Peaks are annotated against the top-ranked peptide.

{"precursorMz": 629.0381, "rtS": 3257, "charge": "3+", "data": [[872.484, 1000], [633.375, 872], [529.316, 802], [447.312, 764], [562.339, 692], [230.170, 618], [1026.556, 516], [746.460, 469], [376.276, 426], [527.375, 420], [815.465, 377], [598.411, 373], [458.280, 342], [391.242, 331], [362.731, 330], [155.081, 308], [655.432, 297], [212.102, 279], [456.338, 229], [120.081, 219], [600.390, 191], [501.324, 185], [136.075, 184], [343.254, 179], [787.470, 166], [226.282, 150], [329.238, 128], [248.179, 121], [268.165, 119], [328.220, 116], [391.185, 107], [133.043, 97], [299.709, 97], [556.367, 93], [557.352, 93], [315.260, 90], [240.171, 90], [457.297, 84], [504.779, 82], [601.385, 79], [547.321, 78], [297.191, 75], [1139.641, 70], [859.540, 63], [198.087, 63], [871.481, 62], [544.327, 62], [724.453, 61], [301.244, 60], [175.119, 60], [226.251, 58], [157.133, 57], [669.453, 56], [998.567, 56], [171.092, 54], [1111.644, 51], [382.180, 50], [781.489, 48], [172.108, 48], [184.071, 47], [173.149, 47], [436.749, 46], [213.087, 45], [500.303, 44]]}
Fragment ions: {"376.28": "y1 +K(tmt)", "447.31": "y2 +A", "562.34": "y3 +D", "633.38": "y4 +A", "746.46": "y5 +L", "859.54": "y6 +L", "343.25": "b1 +(tmt)-L", "456.34": "b2 +L", "527.38": "b3 +A", "598.41": "b4 +A", "655.43": "b5 +G", "815.47": "b6 +C(cam)", "872.48": "b7 +G", "1026.56": "b9 +PG", "1139.64": "b10 +L", "544.33": "y3-H2O", "315.26": "a1", "787.47": "a6", "998.57": "a9", "1111.64": "a10", "155.08": "int. GP", "212.10": "int. GPG", "268.17": "int. PGL", "133.04": "C(cam) immonium", "230.17": "intact tag"}
Candidate: (tmt)-LLAAGC(cam)GPGLLADAK(tmt)
Match confidence: confident
Modified residues: a TMT 6/10/11-plex tag on the N-terminus, carbamidomethylation on C6 and a TMT 6/10/11-plex tag on K15 | Formula: C78[13C]8H147N19[15N]2O23S | Share of listed intensity explained: 64% | Protein match: Phagosome assembly factor 1 (PHAF1, Q9BSU1) | Precursor neutral mass: 1884.092 Da | Residues the ladder does not order: P8-G9

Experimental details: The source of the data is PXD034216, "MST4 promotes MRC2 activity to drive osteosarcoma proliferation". The sample comes from Homo sapiens. Recorded for this sample: strain: SaOS-2; material: osteosarcoma cells; tmt mix: MST4 overexpression and empty vector control, three replicates each. Digestion was done with trypsin. Spectra were acquired by HCD fragmentation; the instrument was Orbitrap Fusion.